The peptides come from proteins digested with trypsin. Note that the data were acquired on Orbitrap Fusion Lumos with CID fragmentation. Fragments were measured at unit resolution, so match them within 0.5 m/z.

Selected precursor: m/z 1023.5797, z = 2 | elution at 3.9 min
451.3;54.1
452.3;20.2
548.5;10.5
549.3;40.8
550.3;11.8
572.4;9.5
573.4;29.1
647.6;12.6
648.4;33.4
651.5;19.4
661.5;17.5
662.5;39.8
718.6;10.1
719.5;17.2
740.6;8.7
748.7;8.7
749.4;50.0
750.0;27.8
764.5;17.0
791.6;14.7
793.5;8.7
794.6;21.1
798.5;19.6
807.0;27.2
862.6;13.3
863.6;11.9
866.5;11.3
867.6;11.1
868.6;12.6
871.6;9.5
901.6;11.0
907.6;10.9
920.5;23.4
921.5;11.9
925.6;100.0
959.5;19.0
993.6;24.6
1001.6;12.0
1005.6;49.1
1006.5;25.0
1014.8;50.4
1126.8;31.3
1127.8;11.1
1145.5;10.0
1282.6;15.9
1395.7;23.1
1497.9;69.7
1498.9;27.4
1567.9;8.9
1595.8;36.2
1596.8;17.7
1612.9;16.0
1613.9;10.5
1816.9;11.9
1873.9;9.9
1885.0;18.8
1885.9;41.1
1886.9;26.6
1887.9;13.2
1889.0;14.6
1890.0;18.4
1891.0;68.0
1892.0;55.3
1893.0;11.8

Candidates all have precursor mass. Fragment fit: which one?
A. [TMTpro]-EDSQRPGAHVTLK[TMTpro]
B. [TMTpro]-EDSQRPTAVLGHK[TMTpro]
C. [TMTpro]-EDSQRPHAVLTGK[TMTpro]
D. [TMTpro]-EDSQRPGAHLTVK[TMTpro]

Choose D, [TMTpro]-EDSQRPGAHLTVK[TMTpro]. The b and y ions that match come to 15 for A, 12 for B, 14 for C and 18 for D.

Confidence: 99%
Fragment ions:
y1	451.3
y2	550.3
y3	651.5
y4	764.5
y5	901.6
y8	1126.8
y11	1497.9
y11²⁺	749.4
y12	1612.9
y12²⁺	807.0
b2	549.3
b5	920.5
b8	1145.5
b8²⁺	573.4
b9	1282.6
b10	1395.7
b12	1595.8
parent-H2O²⁺	1014.8
y1 isotope	452.3
b5 isotope	921.5
y8 isotope	1127.8
y11 isotope	1498.9
b12 isotope	1596.8
y12 isotope	1613.9